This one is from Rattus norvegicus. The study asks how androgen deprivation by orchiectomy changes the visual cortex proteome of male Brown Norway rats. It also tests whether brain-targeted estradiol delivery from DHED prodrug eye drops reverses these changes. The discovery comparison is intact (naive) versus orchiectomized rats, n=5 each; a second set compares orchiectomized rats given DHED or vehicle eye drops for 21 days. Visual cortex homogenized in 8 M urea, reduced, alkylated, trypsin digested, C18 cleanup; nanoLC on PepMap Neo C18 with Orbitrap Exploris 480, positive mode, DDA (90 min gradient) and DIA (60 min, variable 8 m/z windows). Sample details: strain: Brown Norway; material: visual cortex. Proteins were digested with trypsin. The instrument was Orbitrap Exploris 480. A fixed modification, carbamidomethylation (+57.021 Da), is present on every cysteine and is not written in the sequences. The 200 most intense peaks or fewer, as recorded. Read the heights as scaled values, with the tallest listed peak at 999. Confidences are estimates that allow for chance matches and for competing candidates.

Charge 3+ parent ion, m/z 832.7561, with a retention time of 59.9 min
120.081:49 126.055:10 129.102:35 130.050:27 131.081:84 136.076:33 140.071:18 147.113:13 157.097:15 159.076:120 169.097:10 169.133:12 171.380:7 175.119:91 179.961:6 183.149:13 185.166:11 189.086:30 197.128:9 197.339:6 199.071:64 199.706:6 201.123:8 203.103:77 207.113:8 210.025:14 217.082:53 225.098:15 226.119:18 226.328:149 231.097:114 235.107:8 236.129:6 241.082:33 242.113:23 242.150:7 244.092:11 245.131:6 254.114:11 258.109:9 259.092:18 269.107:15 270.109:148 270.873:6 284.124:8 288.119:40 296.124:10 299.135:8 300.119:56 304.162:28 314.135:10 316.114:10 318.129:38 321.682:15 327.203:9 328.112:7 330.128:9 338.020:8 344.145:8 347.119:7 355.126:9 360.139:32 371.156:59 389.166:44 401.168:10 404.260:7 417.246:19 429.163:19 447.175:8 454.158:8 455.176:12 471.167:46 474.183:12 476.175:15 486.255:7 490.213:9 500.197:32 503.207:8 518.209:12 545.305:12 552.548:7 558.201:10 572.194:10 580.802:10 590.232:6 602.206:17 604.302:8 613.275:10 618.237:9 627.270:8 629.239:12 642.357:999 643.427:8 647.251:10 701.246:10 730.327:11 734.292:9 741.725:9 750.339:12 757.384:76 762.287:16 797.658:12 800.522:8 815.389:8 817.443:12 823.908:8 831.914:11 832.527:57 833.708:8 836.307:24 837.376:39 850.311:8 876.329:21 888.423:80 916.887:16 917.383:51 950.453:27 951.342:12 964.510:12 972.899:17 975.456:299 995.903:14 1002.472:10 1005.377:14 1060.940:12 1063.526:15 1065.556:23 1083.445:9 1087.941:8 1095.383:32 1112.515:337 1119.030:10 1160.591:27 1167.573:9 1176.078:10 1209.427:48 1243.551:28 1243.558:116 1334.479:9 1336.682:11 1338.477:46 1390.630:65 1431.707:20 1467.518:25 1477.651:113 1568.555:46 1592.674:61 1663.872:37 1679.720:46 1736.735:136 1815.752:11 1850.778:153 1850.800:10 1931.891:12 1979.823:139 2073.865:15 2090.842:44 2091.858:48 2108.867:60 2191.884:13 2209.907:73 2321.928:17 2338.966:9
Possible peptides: {"KGVSASSVTFTPSSPLLSSSQEGSR": "90%"}
PTMs: none
Precursor error: -1.6 ppm
Explained intensity: 6%
Bond coverage: 9 of 24
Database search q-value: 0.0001
Source protein: ARF GTPase-activating protein GIT1 (Git1, Q9Z272)
Fragment matches:
175.12 y1
750.34 y7
837.38 y8
950.45 y9
1063.53 y10
1160.59 y11
580.80 y11 2+
1431.71 y14
817.44 b9
964.51 b10
1065.56 b11
1336.68 b14
1176.08 y24-NH3 2+
169.10 b2-NH3
120.08 immonium F
Likely also present: ASETEENGSDSFMHSMDPQLER (3+, m/z 833.01): b2 159.08, b3 288.12, y2 304.16, b4 389.17, y3 417.25, b5 518.21, y4 545.31, y5 642.36, b6 647.25, y6 757.38, y7 888.42, y8 975.46, y9 1112.52, y10 1243.56, y11 1390.63, y12 1477.65, y13 1592.67, y14 1679.72, y15 1736.74, y16 1850.78, y17 1979.82, y18 2108.87, y19 2209.91, y20 2338.97